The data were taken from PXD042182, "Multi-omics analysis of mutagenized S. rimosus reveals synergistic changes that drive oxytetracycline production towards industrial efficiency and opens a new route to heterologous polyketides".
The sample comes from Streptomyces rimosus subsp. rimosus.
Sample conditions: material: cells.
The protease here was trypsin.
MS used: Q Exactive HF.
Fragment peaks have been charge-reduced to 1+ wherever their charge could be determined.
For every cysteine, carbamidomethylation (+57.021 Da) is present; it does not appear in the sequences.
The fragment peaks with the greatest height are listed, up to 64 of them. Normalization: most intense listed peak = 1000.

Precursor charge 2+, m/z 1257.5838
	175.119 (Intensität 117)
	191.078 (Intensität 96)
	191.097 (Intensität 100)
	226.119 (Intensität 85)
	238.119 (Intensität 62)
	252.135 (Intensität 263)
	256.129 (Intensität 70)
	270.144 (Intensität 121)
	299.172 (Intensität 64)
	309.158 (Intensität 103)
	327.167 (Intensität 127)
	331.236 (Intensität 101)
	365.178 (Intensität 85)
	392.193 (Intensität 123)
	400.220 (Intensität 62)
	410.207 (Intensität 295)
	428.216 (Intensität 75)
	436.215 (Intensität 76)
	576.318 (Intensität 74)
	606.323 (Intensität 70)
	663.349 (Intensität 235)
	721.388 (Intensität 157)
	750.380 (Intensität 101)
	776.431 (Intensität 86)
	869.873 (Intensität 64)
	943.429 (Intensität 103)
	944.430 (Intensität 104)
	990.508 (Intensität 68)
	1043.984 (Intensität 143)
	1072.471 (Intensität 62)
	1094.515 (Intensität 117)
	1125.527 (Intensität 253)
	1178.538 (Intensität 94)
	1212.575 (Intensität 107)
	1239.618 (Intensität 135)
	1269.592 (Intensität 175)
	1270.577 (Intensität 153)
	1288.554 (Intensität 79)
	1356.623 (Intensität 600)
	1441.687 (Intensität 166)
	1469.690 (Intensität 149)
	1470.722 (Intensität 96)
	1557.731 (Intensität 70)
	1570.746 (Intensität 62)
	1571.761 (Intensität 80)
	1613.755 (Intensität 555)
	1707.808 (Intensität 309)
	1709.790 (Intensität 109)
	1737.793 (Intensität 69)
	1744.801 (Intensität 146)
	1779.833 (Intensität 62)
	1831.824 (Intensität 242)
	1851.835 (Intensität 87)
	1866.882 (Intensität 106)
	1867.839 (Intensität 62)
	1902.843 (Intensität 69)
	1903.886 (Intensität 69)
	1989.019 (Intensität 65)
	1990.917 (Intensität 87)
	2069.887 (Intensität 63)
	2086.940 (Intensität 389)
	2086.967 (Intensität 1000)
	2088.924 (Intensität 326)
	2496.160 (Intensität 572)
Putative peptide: TGPATPSASMGSLSGSGGGGFGSGLSSSR
Reliability: 0.99
Not ruled out: none
Mods: none; Monoisotopic mass: 2513.1452 Da; Mass error: +3.1 ppm; Share of listed intensity explained: 49%; Bond coverage: 17 of 28; Protein: ATP-dependent DNA helicase (uvrD3, A0ABY3YZV3); Location: 726-754; Organism: Streptomyces rimosus
Peak labels: [(175.12, "y1"), (226.12, "int(GPA)"), (238.12, "b3-H2O"), (252.14, "int(PAT-H2O)"), (256.13, "b3"), (270.14, "int(PAT)"), (299.17, "a4"), (309.16, "b4-H2O"), (327.17, "b4"), (400.22, "a5"), (410.21, "b5-H2O"), (428.22, "b5"), (436.22, "y4"), (606.32, "y6"), (750.38, "y8"), (943.43, "y22-NH3++"), (1043.98, "y24++"), (1094.52, "y25++"), (1125.53, "y13"), (1178.54, "y27++"), (1212.58, "y14"), (1269.59, "y15"), (1356.62, "y16"), (1469.69, "y17"), (1613.76, "y19"), (1744.80, "y20"), (1831.82, "y21"), (1902.84, "y22"), (2069.89, "y24-NH3"), (2086.94, "y24")]